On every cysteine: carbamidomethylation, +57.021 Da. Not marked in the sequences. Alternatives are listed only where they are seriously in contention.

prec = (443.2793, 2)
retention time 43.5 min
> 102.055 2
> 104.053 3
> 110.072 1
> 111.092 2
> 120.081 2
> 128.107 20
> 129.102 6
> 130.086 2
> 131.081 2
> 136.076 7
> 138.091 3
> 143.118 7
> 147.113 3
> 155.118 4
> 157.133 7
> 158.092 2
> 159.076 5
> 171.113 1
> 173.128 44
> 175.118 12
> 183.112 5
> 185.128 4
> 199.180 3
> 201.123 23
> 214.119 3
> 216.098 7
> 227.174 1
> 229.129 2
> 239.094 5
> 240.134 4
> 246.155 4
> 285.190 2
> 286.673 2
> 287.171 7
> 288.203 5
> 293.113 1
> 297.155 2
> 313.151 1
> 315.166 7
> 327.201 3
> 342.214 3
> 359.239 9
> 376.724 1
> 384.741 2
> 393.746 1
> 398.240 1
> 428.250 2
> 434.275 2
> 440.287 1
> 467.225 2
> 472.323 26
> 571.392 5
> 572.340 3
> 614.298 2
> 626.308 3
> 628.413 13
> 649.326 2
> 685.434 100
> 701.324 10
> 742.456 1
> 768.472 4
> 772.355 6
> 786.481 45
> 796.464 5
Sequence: VTGGVILAR (prob. 99%)
PTMs: none; Elemental formula: C39H72N12O11; Precursor error: -0.3 ppm; Backbone bonds with an ion: 8 of 8; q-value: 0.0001; Neutral mass: 884.544 Da; Residues whose order the peaks leave open: none
Peak identities:
internal TG-CO 131.081
internal LA-CO 157.133
y1-NH3 158.092
internal TG 159.076
a2 173.128
y1 175.118
b2-H2O 183.112
internal LA 185.128
internal IL-CO 199.180
b2 201.123
internal GGV 214.119
internal TGG 216.098
internal IL 227.174
y2-NH3 229.129
b3-H2O 240.134
y2 246.155
a4 287.171
b4-H2O 297.155
b4 315.166
internal GGVI 327.201
y3-NH3 342.214
y3 359.239
y8-H2O²⁺ 384.741
y8²⁺ 393.746
p-H2O²⁺ 434.275
y4 472.323
y5 571.392
y6 628.413
y7 685.434
y8-H2O 768.472
y8 786.481

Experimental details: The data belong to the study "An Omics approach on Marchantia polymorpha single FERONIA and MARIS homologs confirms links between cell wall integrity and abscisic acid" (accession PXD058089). The analysed material came from Marchantia polymorpha. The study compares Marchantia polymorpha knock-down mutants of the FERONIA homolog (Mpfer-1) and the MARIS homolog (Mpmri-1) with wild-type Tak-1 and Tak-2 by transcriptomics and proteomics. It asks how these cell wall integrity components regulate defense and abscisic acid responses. Sample details: run type: fraction series; material: thallus with rhizoids; pooled conditions: Tak-1, Tak-2, Mpfer-1, Mpmri-1; extract: strong cation exchange fractionation; fraction: SCX fraction 7. Enzyme: trypsin. Instrument: Q Exactive Plus; fragmentation: HCD.